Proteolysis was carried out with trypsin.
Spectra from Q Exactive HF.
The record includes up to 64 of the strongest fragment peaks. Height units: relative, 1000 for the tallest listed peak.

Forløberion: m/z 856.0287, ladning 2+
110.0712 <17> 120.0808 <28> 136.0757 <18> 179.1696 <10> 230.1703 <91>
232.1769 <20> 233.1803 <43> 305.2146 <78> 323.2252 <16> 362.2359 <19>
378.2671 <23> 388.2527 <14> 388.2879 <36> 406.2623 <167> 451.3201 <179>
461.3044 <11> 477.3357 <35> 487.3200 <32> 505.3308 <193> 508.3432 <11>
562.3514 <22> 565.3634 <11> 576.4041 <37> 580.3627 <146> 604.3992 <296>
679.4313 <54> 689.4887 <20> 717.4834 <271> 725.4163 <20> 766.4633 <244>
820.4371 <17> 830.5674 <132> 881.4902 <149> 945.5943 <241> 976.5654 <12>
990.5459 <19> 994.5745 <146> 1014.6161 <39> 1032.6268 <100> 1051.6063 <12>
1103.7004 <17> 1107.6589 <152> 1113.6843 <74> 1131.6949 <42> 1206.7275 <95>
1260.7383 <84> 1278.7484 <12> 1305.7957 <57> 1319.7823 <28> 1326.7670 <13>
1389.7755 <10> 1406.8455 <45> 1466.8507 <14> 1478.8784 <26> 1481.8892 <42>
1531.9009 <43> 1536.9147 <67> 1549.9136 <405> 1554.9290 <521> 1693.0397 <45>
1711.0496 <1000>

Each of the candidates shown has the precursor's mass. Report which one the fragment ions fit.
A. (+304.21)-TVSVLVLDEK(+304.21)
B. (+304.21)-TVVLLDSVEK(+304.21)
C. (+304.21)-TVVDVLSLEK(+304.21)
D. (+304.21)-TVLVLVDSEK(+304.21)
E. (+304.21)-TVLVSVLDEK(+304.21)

(+304.21)-TVVLLDSVEK(+304.21), option B. Number of matched b and y ions: 8 for A, 18 for B, 10 for C, 12 for D and 10 for E.

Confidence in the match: 99%
Fragment annotation:
  305.2146 intact tag
  378.2671 a1
  406.2623 b1
  451.3201 y1
  477.3357 a2
  487.3200 b2-H2O
  505.3308 b2
  562.3514 y2-H2O
  576.4041 a3
  580.3627 y2
  604.3992 b3
  679.4313 y3
  689.4887 a4
  717.4834 b4
  766.4633 y4
  830.5674 b5
  881.4902 y5
  945.5943 b6
  976.5654 y6-H2O
  994.5745 y6
  1014.6161 b7-H2O
  1032.6268 b7
  1103.7004 a8
  1107.6589 y7
  1113.6843 b8-H2O
  1131.6949 b8
  1206.7275 y8
  1260.7383 b9
  1305.7957 y9
  1711.0496 parent